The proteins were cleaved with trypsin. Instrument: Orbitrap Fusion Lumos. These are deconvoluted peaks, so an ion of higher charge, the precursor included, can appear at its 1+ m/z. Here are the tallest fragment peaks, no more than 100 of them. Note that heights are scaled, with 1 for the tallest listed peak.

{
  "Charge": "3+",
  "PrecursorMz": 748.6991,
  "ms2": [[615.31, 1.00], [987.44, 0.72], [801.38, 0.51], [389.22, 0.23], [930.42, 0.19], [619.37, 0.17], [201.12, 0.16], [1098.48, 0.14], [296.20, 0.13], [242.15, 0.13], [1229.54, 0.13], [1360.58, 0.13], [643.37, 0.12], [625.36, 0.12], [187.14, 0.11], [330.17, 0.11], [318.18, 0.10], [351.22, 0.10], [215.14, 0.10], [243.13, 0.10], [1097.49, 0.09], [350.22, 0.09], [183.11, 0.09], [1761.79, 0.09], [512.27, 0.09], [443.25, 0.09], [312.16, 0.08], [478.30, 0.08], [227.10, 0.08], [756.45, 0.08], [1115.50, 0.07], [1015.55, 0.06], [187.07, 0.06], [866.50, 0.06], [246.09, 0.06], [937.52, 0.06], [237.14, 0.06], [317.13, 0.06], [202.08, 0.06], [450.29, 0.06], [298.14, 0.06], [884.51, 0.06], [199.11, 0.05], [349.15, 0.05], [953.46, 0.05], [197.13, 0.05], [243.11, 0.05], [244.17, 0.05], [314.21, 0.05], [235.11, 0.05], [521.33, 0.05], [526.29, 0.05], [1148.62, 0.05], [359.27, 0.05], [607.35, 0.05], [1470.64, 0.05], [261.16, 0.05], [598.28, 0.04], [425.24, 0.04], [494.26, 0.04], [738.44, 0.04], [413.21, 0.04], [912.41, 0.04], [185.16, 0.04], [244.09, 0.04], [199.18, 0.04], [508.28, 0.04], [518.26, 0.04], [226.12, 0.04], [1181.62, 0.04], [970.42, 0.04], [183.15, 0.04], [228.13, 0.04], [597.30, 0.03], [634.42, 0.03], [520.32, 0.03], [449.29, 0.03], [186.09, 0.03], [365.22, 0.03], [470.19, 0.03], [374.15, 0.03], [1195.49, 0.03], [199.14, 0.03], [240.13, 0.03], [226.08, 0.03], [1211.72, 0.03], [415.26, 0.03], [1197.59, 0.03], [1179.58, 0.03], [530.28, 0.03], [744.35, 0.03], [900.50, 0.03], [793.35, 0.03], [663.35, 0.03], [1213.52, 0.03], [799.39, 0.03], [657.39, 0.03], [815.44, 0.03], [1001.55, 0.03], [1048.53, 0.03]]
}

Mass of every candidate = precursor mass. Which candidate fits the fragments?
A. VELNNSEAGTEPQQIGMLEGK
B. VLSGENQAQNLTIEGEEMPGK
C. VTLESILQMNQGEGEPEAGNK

C.

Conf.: 99%
Fragment ions: b2-H2O (183.11), int QG (186.09), int GE (187.07), int TL-CO (187.14), int TL-H2O (197.13), int EP-CO (199.11), b2 (201.12), int TL (215.14), int GEG-H2O (226.08), int EP (227.10), int LQ (242.15), int NQ (243.11), int LE (243.13), int GEG (244.09), int MN (246.09), y2 (261.16), b3-H2O (296.20), int PEA (298.14), int LES-H2O (312.16), b3 (314.21), y3 (318.18), int LES (330.17), int QMN (374.15), y4 (389.22), a4 (415.26), b4-H2O (425.24), b4 (443.25), b5-H2O (512.27), y5 (518.26), b5 (530.28), y6-H2O (597.30), y6-NH3 (598.28), y6 (615.31), b6-H2O (625.36), b6 (643.37), b7-H2O (738.44), y7 (744.35), b7 (756.45), y8 (801.38), b8-H2O (866.50), b8 (884.51), y9-H2O (912.41), y9 (930.42), y10 (987.44), b9 (1015.55), y11-H2O (1097.49), y11-NH3 (1098.48), y11 (1115.50), y12 (1229.54), y13 (1360.58), y14-H2O (1470.64)